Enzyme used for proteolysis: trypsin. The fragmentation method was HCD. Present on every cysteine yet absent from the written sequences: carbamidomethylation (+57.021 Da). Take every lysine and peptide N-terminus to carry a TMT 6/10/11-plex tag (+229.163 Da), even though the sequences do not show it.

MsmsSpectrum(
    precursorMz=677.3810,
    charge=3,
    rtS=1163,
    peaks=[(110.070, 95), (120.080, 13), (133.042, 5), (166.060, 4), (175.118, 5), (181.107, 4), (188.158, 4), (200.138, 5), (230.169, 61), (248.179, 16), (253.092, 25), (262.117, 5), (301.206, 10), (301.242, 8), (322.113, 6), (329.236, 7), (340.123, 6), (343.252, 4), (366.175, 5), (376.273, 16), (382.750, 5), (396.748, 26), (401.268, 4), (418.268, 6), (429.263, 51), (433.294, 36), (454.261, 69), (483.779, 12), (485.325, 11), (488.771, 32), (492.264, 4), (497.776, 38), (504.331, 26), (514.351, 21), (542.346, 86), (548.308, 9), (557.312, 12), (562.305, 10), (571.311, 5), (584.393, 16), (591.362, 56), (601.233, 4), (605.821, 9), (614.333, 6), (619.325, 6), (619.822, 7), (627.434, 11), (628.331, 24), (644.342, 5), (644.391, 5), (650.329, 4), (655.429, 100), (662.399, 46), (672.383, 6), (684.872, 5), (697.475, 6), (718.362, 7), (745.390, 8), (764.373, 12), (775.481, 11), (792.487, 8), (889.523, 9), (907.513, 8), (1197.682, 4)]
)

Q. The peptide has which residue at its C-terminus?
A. Lysine [K].

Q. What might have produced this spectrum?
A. AQIIHDSFNLASAGK
Confidence: 99%

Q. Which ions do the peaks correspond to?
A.
110.070,imm. H
120.080,imm. F
230.169,tag ion
253.092,int(HD)
262.117,int(FN)
301.206,b_1
322.113,int(HDS-H2O)
340.123,int(HDS)
366.175,int(IHD)
376.273,y_1
396.748,b_5++
401.268,a_2
429.263,b_2
433.294,y_2
454.261,b_6++
488.771,b_7-H2O++
497.776,b_7++
504.331,y_3
514.351,a_3
542.346,b_3
562.305,b_8-H2O++
571.311,b_8++
591.362,y_4
619.325,b_9-H2O++
619.822,b_9-H2O++ isotope
627.434,a_4
628.331,b_9++
644.391,y_5-H2O
655.429,b_4
662.399,y_5
684.872,b_10++
775.481,y_6
792.487,b_5
889.523,y_7
907.513,b_6

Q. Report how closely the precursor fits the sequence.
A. The calculated m/z is 677.3860, so the error is -7.4 ppm.

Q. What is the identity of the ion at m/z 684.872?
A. m/z 684.872 represents b_10++, namely the first 10 residues (AQIIHDSFNL), charge 2+.